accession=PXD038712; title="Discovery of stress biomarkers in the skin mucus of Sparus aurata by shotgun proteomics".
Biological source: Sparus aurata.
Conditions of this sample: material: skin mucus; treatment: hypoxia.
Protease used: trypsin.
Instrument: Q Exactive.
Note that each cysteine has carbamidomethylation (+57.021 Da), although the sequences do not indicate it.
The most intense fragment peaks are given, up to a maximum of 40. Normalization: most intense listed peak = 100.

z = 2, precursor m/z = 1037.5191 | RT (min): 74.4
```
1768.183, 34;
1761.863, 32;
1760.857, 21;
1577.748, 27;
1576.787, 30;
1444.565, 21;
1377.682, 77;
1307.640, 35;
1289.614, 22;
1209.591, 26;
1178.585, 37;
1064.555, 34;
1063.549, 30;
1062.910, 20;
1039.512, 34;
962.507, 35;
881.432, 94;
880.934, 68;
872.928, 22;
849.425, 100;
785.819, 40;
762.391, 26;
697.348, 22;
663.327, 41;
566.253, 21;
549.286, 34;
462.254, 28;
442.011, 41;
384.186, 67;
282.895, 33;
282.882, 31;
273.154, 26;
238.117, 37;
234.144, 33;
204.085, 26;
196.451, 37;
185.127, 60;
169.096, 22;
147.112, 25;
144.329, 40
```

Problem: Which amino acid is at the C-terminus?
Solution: K (lysine).

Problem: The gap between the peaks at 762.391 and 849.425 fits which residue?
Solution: Difference 87.034, in line with serine (S) (residue mass 87.032).

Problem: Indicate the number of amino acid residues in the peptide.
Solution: 20 amino acid residues.

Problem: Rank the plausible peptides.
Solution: IAEPSAQAQDTLSVNSDLSK
Certainty: 99%

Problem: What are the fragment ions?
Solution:
  147.112 y1
  185.127 b2
  234.144 y2
  384.186 internal-PSAQ
  462.254 y4
  549.286 y5
  663.327 y6
  697.348 b7
  762.391 y7
  849.425 y8
  880.934 y17++
  881.432 y17++ isotope
  962.507 y9
  1063.549 y10
  1064.555 y10 isotope
  1178.585 y11
  1289.614 y12-NH3
  1377.682 y13
  1576.787 y15
  1760.857 y17
  1761.863 y17 isotope

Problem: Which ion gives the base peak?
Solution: m/z 849.425 is identified as y8, representing the last 8 residues (SVNSDLSK), charge 1+.

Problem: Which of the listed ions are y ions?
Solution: y1, y2, y4, y5, y6, y7, y8, y9, y10, y11, y13, y15 and y17.

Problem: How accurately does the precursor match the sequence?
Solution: Error in ppm: +0.5 (calculated m/z 1037.5186).

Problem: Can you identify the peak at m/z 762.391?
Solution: Assignment for m/z 762.391: y7, i.e. the last 7 residues (VNSDLSK), charge 1+.